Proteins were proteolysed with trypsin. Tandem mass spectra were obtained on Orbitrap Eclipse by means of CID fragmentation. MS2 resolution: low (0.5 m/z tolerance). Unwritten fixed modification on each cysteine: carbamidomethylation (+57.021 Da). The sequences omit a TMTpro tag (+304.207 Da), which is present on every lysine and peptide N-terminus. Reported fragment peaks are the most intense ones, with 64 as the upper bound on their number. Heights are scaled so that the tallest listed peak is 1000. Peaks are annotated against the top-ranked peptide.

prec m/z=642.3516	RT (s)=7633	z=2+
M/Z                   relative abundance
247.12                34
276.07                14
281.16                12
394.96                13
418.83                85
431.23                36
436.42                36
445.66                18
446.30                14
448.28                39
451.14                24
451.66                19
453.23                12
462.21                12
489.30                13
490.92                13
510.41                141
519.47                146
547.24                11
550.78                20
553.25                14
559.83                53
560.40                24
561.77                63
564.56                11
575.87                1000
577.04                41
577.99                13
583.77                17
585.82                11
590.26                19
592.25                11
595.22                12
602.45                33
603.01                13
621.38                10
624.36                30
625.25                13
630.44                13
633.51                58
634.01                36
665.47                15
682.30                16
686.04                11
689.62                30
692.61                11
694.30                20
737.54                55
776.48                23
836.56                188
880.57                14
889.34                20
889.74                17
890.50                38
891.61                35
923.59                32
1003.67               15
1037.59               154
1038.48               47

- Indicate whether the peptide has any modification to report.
  None.

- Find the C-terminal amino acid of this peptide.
  D (aspartate).

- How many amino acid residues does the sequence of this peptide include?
  It has 8 residues.

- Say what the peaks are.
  {"y2": 247.12, "y4-NH3": 431.23, "y4": 448.28, "precursor-H2O^2+": 633.51, "y6": 694.30, "b3": 737.54, "b4": 836.56, "b5": 923.59, "b6": 1037.59, "b6 13C": 1038.48}

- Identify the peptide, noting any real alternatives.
  VWFVSNID - 99%

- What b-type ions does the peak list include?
  b3, b4, b5 and b6.

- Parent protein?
  Glucose-6-phosphate isomerase (Gpi, P06745), residues 181 to 188 (not unique: other genes encoding it, 1).

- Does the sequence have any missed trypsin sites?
  There are none.